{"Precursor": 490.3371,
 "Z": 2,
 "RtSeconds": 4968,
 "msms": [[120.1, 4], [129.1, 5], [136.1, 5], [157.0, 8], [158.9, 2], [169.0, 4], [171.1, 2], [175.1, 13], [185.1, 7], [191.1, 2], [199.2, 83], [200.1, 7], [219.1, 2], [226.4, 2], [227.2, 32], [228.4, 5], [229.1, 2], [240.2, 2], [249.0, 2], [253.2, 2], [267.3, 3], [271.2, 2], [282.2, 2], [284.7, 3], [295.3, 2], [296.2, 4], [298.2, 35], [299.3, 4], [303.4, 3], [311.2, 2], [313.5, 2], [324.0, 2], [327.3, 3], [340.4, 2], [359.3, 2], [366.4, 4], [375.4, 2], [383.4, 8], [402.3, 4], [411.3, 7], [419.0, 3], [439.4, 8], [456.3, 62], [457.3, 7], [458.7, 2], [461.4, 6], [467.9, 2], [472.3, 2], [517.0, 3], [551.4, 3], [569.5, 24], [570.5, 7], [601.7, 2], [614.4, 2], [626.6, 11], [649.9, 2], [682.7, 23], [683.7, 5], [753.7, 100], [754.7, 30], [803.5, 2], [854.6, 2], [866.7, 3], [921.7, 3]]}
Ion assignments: y1 +R 175.1 | y3 +AL 359.3 | y4 +P 456.3 | y5 +L 569.5 | y6 +L 682.7 | y7 +A 753.7 | y8 +I 866.7 | b2 +LI 227.2 | b3 +A 298.2 | b4 +L 411.3 | y2-NH3 271.2 | y4-NH3 439.4 | y5-H2O 551.4 | a2 199.2 | a4 383.4 | y4 M+1 457.3 | y5 M+1 570.5 | y6 M+1 683.7 | y7 M+1 754.7
Call: LIALLPALR
Conf.: 0.99
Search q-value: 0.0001
Measured neutral mass: 978.660 Da
Stretches of unproven order: A7-L8

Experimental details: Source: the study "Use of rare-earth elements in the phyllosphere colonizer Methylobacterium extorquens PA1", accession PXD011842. Sample species: Methylorubrum extorquens PA1. Conditions of this sample: strain: PA1; material: bacterial cells. Proteins were proteolysed with trypsin. MS/MS on Orbitrap Fusion, fragmentation by HCD. MS2 resolution: low (0.5 m/z tolerance).